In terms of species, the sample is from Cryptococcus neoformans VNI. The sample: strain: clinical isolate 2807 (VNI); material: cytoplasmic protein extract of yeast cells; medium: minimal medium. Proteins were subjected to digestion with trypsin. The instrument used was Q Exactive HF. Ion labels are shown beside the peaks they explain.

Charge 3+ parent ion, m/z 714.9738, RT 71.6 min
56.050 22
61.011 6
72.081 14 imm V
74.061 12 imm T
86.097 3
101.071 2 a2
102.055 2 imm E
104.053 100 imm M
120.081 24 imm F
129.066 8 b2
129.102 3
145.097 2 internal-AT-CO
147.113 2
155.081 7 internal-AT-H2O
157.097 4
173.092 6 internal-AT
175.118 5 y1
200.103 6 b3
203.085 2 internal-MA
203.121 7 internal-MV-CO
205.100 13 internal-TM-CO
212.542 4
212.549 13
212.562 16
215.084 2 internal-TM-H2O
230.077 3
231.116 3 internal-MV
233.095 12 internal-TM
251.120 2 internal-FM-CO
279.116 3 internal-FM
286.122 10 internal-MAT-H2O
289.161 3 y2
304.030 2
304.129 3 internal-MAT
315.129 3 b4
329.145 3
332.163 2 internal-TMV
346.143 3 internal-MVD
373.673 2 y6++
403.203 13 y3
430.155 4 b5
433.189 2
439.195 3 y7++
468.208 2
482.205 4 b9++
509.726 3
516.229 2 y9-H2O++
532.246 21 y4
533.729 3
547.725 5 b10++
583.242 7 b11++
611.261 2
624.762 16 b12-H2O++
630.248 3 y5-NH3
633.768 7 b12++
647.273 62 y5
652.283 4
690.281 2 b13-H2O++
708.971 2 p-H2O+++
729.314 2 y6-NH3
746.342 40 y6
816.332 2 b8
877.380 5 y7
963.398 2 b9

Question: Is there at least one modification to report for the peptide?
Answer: No, none.

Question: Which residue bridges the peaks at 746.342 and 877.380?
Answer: That is a gap of 131.038, so it matches methionine (M) (residue mass 131.040).

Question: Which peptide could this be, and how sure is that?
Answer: AGADDKEEFMATMVDENNR - confident, 99%

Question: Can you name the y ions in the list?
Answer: y1, y2, y3, y4, y5, y6 and y7.

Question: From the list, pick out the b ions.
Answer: b2, b3, b4, b5, b8, b9, b10, b11 and b12.